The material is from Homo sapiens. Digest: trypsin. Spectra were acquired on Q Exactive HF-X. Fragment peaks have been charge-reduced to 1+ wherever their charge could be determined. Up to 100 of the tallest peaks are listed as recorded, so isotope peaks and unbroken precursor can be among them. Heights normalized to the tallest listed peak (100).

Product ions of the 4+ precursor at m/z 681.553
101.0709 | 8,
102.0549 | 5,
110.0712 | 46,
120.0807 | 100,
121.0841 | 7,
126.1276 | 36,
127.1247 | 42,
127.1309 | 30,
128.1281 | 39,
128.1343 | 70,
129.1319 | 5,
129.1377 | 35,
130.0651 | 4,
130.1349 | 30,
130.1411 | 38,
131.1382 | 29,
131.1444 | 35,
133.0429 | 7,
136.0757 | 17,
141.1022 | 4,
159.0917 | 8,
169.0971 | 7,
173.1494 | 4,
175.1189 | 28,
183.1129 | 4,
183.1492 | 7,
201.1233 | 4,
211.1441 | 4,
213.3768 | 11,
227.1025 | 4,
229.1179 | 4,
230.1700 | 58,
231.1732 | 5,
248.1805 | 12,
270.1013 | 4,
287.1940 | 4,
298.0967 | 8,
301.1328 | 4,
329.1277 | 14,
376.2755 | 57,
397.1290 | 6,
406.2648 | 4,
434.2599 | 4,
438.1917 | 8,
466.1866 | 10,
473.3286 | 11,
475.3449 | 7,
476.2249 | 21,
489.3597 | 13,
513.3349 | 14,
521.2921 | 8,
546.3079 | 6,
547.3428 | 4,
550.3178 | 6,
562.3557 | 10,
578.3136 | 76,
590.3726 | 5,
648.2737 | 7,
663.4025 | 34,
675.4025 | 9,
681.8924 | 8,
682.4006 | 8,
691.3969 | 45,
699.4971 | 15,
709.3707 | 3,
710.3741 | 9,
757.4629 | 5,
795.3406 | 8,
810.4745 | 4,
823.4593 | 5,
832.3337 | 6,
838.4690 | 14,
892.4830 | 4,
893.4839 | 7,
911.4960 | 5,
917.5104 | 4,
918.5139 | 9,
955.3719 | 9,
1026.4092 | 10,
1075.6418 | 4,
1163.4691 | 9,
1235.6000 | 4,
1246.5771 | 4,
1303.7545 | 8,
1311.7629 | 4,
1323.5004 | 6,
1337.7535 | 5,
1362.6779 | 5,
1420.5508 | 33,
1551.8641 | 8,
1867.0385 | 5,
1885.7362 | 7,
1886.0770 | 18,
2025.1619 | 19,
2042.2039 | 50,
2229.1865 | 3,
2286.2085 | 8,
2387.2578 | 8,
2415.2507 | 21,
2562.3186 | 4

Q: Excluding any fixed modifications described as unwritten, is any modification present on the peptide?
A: Yes. Present: a TMT 6/10/11-plex tag on the N-terminus, carbamidomethylation on C9, carbamidomethylation on C12 and carbamidomethylation on C15.

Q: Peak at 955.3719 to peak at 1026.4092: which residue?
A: gap=71.0373; residue=alanine (A); residue mass=71.0371

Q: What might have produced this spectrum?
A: (+229.16)-GFSGIFPAC(+57.02)HPC(+57.02)HAC(+57.02)FGDWDR (99%)

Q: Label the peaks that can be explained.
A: 175.1189 (y1); 476.2249 (y3); 648.2737 (y5); 795.3406 (y6); 955.3719 (y7); 1026.4092 (y8); 1163.4691 (y9); 1323.5004 (y10); 1420.5508 (y11); 1885.7362 (y15); 287.1940 (b1); 434.2599 (b2); 521.2921 (b3); 578.3136 (b4); 691.3969 (b5); 838.4690 (b6); 917.5104 (b7-H2O); 406.2648 (a2); 550.3178 (a4); 663.4025 (a5); 810.4745 (a6); 141.1022 (PA-CO internal); 169.0971 (PA internal); 270.1013 (C(+57.02)H-CO internal); 298.0967 (C(+57.02)H internal); 329.1277 (PAC(+57.02) internal); 466.1866 (PAC(+57.02)H internal); 110.0712 (H immonium); 120.0807 (F immonium); 133.0429 (C(cam) immonium); 159.0917 (W immonium); 230.1700 (cleaved tag); 126.1276 (reporter ion); 127.1247 (reporter ion); 127.1309 (reporter ion); 128.1281 (reporter ion); 128.1343 (reporter ion); 129.1319 (reporter ion); 129.1377 (reporter ion); 130.1349 (reporter ion); 130.1411 (reporter ion); 131.1382 (reporter ion); 131.1444 (reporter ion); 121.0841 (F immonium+i); 231.1732 (cleaved tag+i)

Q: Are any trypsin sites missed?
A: It has none.

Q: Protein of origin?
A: Laminin subunit beta-2 (LAMB2, P55268), residues 1179 to 1199.

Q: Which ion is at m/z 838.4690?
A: The peak at m/z 838.4690 is the ion b6, which here means the first 6 residues (GFSGIF), charge 1+.

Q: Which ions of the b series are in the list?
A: b1, b2, b3, b4, b5 and b6.